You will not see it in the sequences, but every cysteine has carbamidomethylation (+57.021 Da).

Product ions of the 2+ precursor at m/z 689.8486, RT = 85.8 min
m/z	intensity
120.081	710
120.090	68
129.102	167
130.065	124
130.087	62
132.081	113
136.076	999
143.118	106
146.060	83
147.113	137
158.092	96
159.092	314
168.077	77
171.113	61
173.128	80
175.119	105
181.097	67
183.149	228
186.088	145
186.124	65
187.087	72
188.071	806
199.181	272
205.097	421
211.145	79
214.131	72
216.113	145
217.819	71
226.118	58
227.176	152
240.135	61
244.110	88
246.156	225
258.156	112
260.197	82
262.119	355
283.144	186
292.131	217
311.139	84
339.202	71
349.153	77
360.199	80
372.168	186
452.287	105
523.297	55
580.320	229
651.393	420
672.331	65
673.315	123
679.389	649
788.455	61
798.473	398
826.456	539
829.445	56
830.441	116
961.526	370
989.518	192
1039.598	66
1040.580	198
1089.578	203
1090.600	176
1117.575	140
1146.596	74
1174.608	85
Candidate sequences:
* RTPPAGVFYQGW - 99%
Elemental formula: C66H91N17O16
Monoisotopic mass: 1377.6830 Da
Neutral mass: 1377.683 Da
Residues the ladder does not order: R1-T2, P3-A5
Labelled peaks: {"Imm-F": 120.081, "Imm-Y": 136.076, "Imm-W": 159.092, "y1-H2O": 187.087, "y1": 205.097, "PAG internal": 226.118, "b2": 258.156, "y2": 262.119, "YQG internal": 349.153, "y3-H2O": 372.168, "b5": 523.297, "b6": 580.320, "a7": 651.393, "b7": 679.389, "b8": 826.456, "a9": 961.526, "b9": 989.518, "a10": 1089.578, "b10": 1117.575, "b11": 1174.608}

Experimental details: Peptides were produced with trypsin as the protease. Instrument: Q Exactive HF.